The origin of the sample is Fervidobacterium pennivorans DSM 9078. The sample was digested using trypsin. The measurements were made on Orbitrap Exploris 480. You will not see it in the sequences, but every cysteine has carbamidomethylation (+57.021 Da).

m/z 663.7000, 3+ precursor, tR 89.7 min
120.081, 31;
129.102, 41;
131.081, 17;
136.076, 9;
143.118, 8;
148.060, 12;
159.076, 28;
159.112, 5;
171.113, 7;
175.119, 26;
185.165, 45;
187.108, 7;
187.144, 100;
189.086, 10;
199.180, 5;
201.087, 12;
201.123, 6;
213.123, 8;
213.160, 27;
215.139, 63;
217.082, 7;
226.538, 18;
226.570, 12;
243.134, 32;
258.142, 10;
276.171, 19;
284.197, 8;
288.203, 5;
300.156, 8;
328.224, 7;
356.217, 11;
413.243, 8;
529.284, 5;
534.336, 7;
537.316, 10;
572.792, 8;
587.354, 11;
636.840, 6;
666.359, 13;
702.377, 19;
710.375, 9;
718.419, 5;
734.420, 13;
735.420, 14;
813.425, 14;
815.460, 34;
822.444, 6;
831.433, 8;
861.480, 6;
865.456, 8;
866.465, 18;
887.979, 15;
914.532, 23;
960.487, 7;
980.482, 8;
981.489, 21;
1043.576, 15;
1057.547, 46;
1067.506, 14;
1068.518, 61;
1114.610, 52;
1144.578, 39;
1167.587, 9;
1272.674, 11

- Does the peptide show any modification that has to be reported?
  Modifications to report: none.

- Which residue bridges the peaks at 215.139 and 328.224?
  Observed 113.085, residue mass 113.084, matched to leucine or isoleucine (L/I).

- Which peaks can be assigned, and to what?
  y1 +R = 175.12, y4 +AYK = 537.32, y5 +E = 666.36, y6 +F = 813.43, y7 +F = 960.49, y8 +P = 1057.55, y9 +S = 1144.58, y9++ = 572.79, y10 +K = 1272.67, y10++ = 636.84, y11++ +F = 710.38, y13++ +EI = 831.43, y14++ +L = 887.98, b2 +TL = 215.14, b3 +L = 328.22, b8-H2O = 914.53, a2 = 187.14, internal-LLE = 356.22, imm. F = 120.08, imm. Y = 136.08

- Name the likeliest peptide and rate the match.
  TLLEIFKSPFFEAYKR
Estimated confidence: near certain, 99%
Other contenders: none
Probable co-eluting peptide: LVAEVIDELGIR, 2+, precursor 663.88. Ions: b2 = 213.16, b3 = 284.20, y2 = 288.20, b4 = 413.24, y5 = 587.35, y6 = 702.38, y7 = 815.46, y9 = 1043.58, y10 = 1114.61